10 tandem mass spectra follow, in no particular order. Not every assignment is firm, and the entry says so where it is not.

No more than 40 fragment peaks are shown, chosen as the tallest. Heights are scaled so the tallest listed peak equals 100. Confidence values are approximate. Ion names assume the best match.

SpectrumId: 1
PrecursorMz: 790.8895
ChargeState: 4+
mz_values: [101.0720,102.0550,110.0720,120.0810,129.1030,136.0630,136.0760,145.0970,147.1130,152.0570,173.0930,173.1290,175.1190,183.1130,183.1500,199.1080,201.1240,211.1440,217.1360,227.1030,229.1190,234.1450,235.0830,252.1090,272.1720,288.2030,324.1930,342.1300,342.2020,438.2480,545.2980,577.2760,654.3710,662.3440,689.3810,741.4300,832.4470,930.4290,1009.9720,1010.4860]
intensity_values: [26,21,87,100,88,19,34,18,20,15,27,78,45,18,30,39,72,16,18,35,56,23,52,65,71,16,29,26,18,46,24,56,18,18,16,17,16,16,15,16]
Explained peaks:
| m/z | ion |
|---|---|
| 175.1190 | y1 +R |
| 272.1720 | y2 +P |
| 930.4290 | y8 |
| 201.1240 | b2 +TV |
| 438.2480 | y4-H3PO4 |
| 662.3440 | y6-H3PO4 |
| 832.4470 | y8-H3PO4 |
| 183.1130 | b2-H2O |
| 173.1290 | a2 |
| 342.1300 | PED internal |
| 577.2760 | PENHV internal |
| 102.0550 | imm E |
| 110.0720 | imm H |
Best candidate: TVPEDGLTLPENHVVATEDVIAVSHPS(ph)PR isolated at M+1
Chance of being right: 0.55
Measured neutral mass: 3159.529 Da (M+1 peak)

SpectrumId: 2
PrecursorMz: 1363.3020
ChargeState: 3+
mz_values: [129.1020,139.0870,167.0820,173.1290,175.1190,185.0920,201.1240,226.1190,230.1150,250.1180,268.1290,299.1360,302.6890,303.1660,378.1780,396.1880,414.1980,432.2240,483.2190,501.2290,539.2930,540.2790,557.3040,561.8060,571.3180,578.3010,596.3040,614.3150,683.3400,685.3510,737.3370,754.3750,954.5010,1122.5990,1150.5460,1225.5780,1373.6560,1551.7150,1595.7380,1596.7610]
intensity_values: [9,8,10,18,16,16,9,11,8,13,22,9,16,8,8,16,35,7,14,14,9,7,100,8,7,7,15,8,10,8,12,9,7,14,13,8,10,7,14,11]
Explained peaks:
| m/z | ion |
|---|---|
| 175.1190 | y1 +R |
| 557.3040 | y5 |
| 201.1240 | b2 +SL |
| 614.3150 | b6 |
| 539.2930 | y5-H2O |
| 540.2790 | y5-NH3 |
| 1225.5780 | y12-H3PO4 |
| 1595.7380 | y15-H3PO4 |
| 596.3040 | b6-H2O |
| 683.3400 | b7-H2O |
| 954.5010 | b10-H2O |
| 1373.6560 | b28-NH3 2+ |
| 173.1290 | a2 |
| 167.0820 | PS-H2O internal |
| 185.0920 | PS internal |
| 226.1190 | PGA internal |
| 230.1150 | TQ internal |
| 414.1980 | PSTQ internal |
| 501.2290 | PSTQS internal |
Best candidate: SLPSTQSLASALSPGASTPGSWTAHPWSPESANTS(ph)PPSTR isolated at M+2
Chance of being right: 0.45
Other possibilities: SLPSTQSLASALSPGASTPGSWTAHPWSPES(ph)ANTSPPSTR isolated at M+2 - 0.10
Measured neutral mass: 4086.884 Da (M+2 peak)

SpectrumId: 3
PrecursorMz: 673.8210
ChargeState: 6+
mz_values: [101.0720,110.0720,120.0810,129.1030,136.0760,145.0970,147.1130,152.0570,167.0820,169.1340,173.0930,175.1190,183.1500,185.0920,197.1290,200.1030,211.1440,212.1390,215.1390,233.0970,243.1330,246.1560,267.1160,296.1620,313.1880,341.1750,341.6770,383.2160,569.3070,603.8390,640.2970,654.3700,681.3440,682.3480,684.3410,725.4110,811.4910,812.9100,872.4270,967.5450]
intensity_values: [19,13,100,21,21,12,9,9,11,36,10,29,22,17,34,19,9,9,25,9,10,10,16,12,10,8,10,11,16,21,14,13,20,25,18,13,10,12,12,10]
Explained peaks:
| m/z | ion |
|---|---|
| 175.1190 | y1 +R |
| 383.2160 | y3 +AH |
| 654.3700 | y6 +SAL |
| 725.4110 | y7 +A |
| 872.4270 | y8 +M(ox) |
| 243.1330 | b2 +EI |
| 296.1620 | b3-H2O |
| 215.1390 | a2 |
| 313.1880 | IAQ internal |
| 101.0720 | imm Q |
| 110.0720 | imm H |
| 120.0810 | imm F |
Best candidate: EIAQPTGDKTAAQFSVSPSTFQS(ph)PISSSSFM(ox)ASALAHR isolated at M+2
Chance of being right: 0.15
Other possibilities: EIAQPTGDKTAAQFSVS(ph)PSTFQSPISSSSFM(ox)ASALAHR isolated at M+2 - 0.15; EIAQPTGDKTAAQFSVSPSTFQSPISSS(ph)SFM(ox)ASALAHR isolated at M+2 - 0.05
Measured neutral mass: 4036.882 Da (M+2 peak)

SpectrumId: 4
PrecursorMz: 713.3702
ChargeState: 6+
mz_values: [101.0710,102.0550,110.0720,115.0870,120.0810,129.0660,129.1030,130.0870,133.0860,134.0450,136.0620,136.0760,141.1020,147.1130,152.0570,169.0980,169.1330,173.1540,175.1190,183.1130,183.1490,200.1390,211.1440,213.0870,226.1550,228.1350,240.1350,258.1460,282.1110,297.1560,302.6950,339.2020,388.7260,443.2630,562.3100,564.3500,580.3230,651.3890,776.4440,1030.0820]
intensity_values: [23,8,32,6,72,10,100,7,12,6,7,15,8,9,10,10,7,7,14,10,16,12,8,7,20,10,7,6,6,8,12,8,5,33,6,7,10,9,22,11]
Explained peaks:
| m/z | ion |
|---|---|
| 147.1130 | y1 +K |
| 443.2630 | y4 +PAQ |
| 580.3230 | y5 +H |
| 776.4440 | y7 +PV |
| 388.7260 | y7 2+ |
| 1030.0820 | y19 2+ |
| 129.0660 | b2 +GA |
| 228.1350 | b3 +V |
| 129.1030 | y1-H2O |
| 130.0870 | y1-NH3 |
| 258.1460 | y2-NH3 |
| 101.0710 | a2 |
| 200.1390 | a3 |
| 141.1020 | PA-CO internal |
| 169.0980 | PA internal |
| 183.1490 | PL-CO internal |
| 211.1440 | PL internal |
| 213.0870 | PD internal |
| 226.1550 | PK internal |
| 297.1560 | QPA internal |
| 339.2020 | PLQ internal |
| 564.3500 | PKPLQ internal |
| 651.3890 | PKPLQS internal |
| 110.0720 | imm H |
| 120.0810 | imm F |
Best candidate: GAVPKPLQSPDS(ph)PN(deam)GDDLFAKPLGRPPQQPALQPVHPAQK isolated at M+1
Chance of being right: 0.30
Other possibilities: GAVPKPLQS(ph)PDSPNGDDLFAKPLGRPPQQPALQPVHPAQK isolated at M+2 - 0.15; GAVPKPLQSPDS(ph)PNGDDLFAKPLGRPPQQPALQPVHPAQK isolated at M+2 - 0.10
Measured neutral mass: 4274.178 Da (M+1 peak)

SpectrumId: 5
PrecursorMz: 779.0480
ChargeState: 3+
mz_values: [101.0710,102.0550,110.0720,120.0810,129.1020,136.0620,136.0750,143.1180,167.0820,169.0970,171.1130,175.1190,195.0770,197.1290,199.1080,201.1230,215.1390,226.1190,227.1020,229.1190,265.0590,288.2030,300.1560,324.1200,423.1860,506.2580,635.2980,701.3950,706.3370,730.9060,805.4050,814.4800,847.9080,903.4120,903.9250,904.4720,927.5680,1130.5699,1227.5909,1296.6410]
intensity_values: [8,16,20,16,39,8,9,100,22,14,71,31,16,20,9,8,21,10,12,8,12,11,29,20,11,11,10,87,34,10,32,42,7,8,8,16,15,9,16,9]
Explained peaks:
| m/z | ion |
|---|---|
| 175.1190 | y1 +R |
| 506.2580 | y4 +TTE |
| 635.2980 | y5 +E |
| 706.3370 | y6 +A |
| 805.4050 | y7 +V |
| 904.4720 | y8 +V |
| 1130.5699 | y10 +PE |
| 1296.6410 | y12-H3PO4 |
| 102.0550 | imm E |
Best candidate: DTKPTNGLLPS(ph)PEVVAETTER isolated at M+1
Chance of being right: 0.65
Other possibilities: DTKPT(ph)NGLLPSPEVVAETTER isolated at M+1 - 0.10; DT(ph)KPTNGLLPSPEVVAETTER isolated at M+1 - 0.10
From protein: AMP-activated protein kinase glycogen-binding domain-containing protein (NCU06247, Q7SBR0) | Measured neutral mass: 2334.122 Da (M+1 peak)

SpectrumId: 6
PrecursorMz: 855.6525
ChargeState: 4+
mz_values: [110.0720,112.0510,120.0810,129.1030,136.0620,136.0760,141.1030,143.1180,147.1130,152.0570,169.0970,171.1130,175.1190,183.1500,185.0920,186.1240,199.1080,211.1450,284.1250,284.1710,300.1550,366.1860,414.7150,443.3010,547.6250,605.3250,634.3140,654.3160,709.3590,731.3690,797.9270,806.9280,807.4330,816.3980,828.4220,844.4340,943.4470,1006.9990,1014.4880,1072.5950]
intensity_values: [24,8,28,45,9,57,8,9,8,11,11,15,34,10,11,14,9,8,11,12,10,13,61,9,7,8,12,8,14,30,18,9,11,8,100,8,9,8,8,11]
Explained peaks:
| m/z | ion |
|---|---|
| 175.1190 | y1 +R |
| 634.3140 | y6 |
| 731.3690 | y7 +P |
| 366.1860 | y7 2+ |
| 828.4220 | y8 +P |
| 414.7150 | y8 2+ |
| 943.4470 | y9 +D |
| 1014.4880 | y10 +A |
| 211.1450 | b2 +LP |
| 709.3590 | b14 2+ |
| 844.4340 | b17-NH3 2+ |
| 183.1500 | a2 |
| 143.1180 | AV-CO internal |
| 171.1130 | AV internal |
| 185.0920 | PS internal |
| 284.1250 | ADP internal |
| 300.1550 | LAD internal |
| 110.0720 | imm H |
| 136.0760 | imm Y |
Best candidate: LPSHIRDPSAASNASSLTGDAY(ph)LADPPSAVSDR isolated at M+1
Chance of being right: 0.35
Other possibilities: LPSHIRDPSAASNASS(ph)LTGDAYLADPPSAVSDR isolated at M+1 - 0.15; LPSHIRDPSAASNASSLT(ph)GDAYLADPPSAVSDR isolated at M+1 - 0.15; LPSHIRDPSAASNAS(ph)SLTGDAYLADPPSAVSDR isolated at M+1 - 0.15
From protein: Uncharacterized protein (NCU04732, Q7S6H3) | Measured neutral mass: 3418.581 Da (M+1 peak)

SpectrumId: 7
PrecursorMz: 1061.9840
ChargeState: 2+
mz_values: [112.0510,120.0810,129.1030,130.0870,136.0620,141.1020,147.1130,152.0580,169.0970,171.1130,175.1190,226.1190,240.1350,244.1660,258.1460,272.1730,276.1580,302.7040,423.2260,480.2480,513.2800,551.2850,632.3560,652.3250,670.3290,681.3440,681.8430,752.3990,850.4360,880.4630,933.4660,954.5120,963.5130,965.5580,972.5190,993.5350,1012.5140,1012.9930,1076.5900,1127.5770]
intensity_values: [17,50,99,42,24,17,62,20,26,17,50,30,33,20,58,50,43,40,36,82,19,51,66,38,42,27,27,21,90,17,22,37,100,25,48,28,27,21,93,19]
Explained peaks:
| m/z | ion |
|---|---|
| 147.1130 | y1 +K |
| 276.1580 | y2 +E |
| 423.2260 | y3 +F |
| 480.2480 | y4 +G |
| 551.2850 | y5 +A |
| 850.4360 | y8 +PTT |
| 129.1030 | y1-H2O |
| 130.0870 | y1-NH3 |
| 258.1460 | y2-H2O |
| 933.4660 | y9-H3PO4 |
| 670.3290 | b8-H3PO4 |
| 880.4630 | b10-H3PO4 |
| 120.0810 | imm F |
Best candidate: T(ph)GSTAGGRPIIT(ph)PTTAGFEK isolated at M+1
Chance of being right: 0.35
Other possibilities: TGST(ph)AGGRPIIT(ph)PTTAGFEK isolated at M+1 - 0.35; TGS(ph)TAGGRPIIT(ph)PTTAGFEK isolated at M+1 - 0.25
From protein: Zinc transporter (NCU07262, Q7S953) | Measured neutral mass: 2121.953 Da (M+1 peak)

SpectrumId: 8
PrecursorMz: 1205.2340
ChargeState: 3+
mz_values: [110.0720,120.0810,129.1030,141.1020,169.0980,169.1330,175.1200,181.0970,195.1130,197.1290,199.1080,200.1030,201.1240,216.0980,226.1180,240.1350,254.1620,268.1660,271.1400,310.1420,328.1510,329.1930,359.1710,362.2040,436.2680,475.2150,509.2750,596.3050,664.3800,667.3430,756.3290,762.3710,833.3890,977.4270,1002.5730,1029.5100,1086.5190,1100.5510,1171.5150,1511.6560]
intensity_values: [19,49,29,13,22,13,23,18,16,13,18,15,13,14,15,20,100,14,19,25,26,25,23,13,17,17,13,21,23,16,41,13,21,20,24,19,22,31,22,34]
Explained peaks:
| m/z | ion |
|---|---|
| 362.2040 | y4 |
| 509.2750 | y5 +F |
| 596.3050 | y6 +S |
| 667.3430 | y7 +A |
| 1029.5100 | y11 |
| 1086.5190 | y12 +G |
| 216.0980 | b2 +TN |
| 129.1030 | y1-H2O |
| 201.1240 | y2-NH3 |
| 120.0810 | imm F |
Best candidate: TNPFN(deam)S(ph)ITTPGGLVSPTAGASSAFGLGSGAFASFGSAK isolated at M+1
Chance of being right: 0.25
Other possibilities: TNPFNSITT(ph)PGGLVSPTAGASSAFGLGSGAFASFGSAK isolated at M+2 - 0.10; TNPFNSITTPGGLVS(ph)PTAGASSAFGLGSGAFASFGSAK isolated at M+2 - 0.10; TNPFNS(ph)ITTPGGLVSPTAGASSAFGLGSGAFASFGSAK isolated at M+2 - 0.05
Measured neutral mass: 3612.680 Da (M+1 peak)

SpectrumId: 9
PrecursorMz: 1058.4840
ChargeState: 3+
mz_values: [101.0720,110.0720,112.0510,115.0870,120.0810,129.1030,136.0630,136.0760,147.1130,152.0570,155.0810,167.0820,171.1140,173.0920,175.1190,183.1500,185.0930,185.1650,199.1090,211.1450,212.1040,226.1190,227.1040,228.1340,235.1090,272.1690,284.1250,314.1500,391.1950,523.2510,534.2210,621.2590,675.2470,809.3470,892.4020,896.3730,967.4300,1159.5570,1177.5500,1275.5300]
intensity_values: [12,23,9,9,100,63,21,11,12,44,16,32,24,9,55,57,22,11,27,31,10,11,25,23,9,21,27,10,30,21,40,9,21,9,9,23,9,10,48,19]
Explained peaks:
| m/z | ion |
|---|---|
| 175.1190 | y1 +R |
| 391.1950 | y3 +SE |
| 1275.5300 | y11 |
| 199.1090 | b2 +TP |
| 892.4020 | b9 |
| 809.3470 | y7-H3PO4 |
| 896.3730 | y8-H3PO4 |
| 967.4300 | y9-H3PO4 |
| 1177.5500 | y11-H3PO4 |
| 171.1140 | a2 |
| 534.2210 | PSFSD internal |
| 120.0810 | imm F |
Best candidate: TPSFSDSVAVATPSFSDSLPLASS(ph)SFDSER isolated at M+2
Chance of being right: 0.40
Other possibilities: TPSFSDSVAVATPSFSDSLPLASSS(ph)FDSER isolated at M+2 - 0.40; TPSFSDSVAVATPSFSDSLPLAS(ph)SSFDSER isolated at M+2 - 0.10
From protein: Uncharacterized protein (NCU00856, Q7SFH5) | Measured neutral mass: 3172.430 Da (M+2 peak)

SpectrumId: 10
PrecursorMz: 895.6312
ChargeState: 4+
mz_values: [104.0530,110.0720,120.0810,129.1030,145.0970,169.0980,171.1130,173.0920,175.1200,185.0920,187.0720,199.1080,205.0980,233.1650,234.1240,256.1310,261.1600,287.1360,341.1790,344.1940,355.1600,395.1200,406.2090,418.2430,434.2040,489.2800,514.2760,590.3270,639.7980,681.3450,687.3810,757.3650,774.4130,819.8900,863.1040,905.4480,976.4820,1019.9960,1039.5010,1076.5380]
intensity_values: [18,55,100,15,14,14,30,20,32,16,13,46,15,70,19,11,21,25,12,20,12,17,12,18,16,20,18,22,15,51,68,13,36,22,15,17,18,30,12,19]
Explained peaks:
| m/z | ion |
|---|---|
| 175.1200 | y1 +R |
| 418.2430 | y4 +GSV |
| 489.2800 | y5 +A |
| 590.3270 | y6 +T |
| 687.3810 | y7 +P |
| 344.1940 | y7 2+ |
| 774.4130 | y8 +S |
| 905.4480 | y9 +M |
| 199.1080 | b2 +TP |
| 355.1600 | b4-H3PO4 |
| 171.1130 | a2 |
| 145.0970 | TA-CO internal |
| 173.0920 | TA internal |
| 185.0920 | PS internal |
| 104.0530 | imm M |
| 110.0720 | imm H |
| 120.0810 | imm F |
Best candidate: TPSS(ph)PSLNHDFFSDMSTHTNNSSTMSPTAGSVR isolated at M+2
Chance of being right: 0.30
Other possibilities: TPSSPSLNHDFFSDMSTHTNNSS(ph)TMSPTAGSVR isolated at M+2 - 0.10; TPSSPSLNHDFFSDMSTHTNNS(ph)STMSPTAGSVR isolated at M+2 - 0.10; TPSSPSLNHDFFS(ph)DMSTHTNNSSTMSPTAGSVR isolated at M+2 - 0.05
Measured neutral mass: 3578.496 Da (M+2 peak)

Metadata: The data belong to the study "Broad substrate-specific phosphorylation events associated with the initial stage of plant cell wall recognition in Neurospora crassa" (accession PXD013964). The sample derives from Neurospora crassa. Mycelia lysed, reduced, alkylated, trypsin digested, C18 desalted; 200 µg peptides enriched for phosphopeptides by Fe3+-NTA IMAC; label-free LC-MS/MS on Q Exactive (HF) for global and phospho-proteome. For digestion, trypsin was used.